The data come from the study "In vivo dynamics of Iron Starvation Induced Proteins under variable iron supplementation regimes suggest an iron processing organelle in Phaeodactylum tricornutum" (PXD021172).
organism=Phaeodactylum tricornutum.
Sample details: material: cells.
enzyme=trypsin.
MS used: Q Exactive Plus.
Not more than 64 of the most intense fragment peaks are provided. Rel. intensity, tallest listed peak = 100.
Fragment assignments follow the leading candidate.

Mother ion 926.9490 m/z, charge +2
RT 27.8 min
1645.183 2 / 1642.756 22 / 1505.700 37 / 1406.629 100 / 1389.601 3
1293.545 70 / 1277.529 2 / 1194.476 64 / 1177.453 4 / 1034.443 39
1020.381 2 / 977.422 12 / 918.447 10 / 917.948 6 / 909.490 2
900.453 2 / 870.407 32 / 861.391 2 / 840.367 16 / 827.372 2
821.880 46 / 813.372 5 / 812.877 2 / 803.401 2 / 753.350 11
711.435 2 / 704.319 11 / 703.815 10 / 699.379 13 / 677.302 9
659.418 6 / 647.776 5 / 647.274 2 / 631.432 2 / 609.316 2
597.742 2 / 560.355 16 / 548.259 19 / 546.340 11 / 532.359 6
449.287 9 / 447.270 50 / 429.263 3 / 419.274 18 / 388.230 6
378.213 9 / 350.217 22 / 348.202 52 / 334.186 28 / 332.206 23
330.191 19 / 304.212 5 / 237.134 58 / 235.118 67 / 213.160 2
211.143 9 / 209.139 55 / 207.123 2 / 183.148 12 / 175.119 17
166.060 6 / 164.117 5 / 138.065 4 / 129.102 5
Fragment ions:
m/z 175.12: y1 +R
m/z 388.23: y4 +GGV
m/z 548.26: y5 +C(cam)
m/z 677.30: y6 +E
m/z 840.37: y7 +Y
m/z 977.42: y8 +H
m/z 1034.44: y9 +G
m/z 1194.48: y10 +C(cam)
m/z 597.74: y10++
m/z 1293.55: y11 +V
m/z 647.27: y11++
m/z 1406.63: y12 +I
m/z 703.82: y12++
m/z 1505.70: y13 +V
m/z 753.35: y13++
m/z 1642.76: y14 +H
m/z 821.88: y14++
m/z 870.41: y15++ +P
m/z 211.14: b2 +IP
m/z 348.20: b3 +H
m/z 447.27: b4 +V
m/z 560.36: b5 +I
m/z 659.42: b6 +V
m/z 1177.45: y10-NH3
m/z 1389.60: y12-NH3
m/z 812.88: y14-H2O++
m/z 813.37: y14-NH3++
m/z 330.19: b3-H2O
m/z 429.26: b4-H2O
m/z 183.15: a2
m/z 419.27: a4
m/z 532.36: a5
m/z 631.43: a6
m/z 917.95: parent-H2O++
m/z 207.12: int. PH-CO
m/z 209.14: int. HV-CO
m/z 213.16: int. VI
m/z 235.12: int. PH
m/z 237.13: int. HV
m/z 334.19: int. PHV
m/z 350.22: int. HVI
m/z 449.29: int. HVIV
m/z 546.34: int. PHVIV
m/z 704.32: y12++ 13C
m/z 918.45: parent-H2O++ 13C
Sequences that fit:
  IPHVIVC(cam)GHYEC(cam)GGVR [99%]
Formula: C80H125N25O22S2 | Theoretical neutral mass: 1851.8872 Da | Error: -2.0 ppm | Matched intensity: 91% | Cleavages seen: 13 of 15 | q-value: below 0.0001 | From protein: Carbonic anhydrase (CA, Q945G8) | Protein positions: 145-160 | Measured neutral mass: 1851.883 Da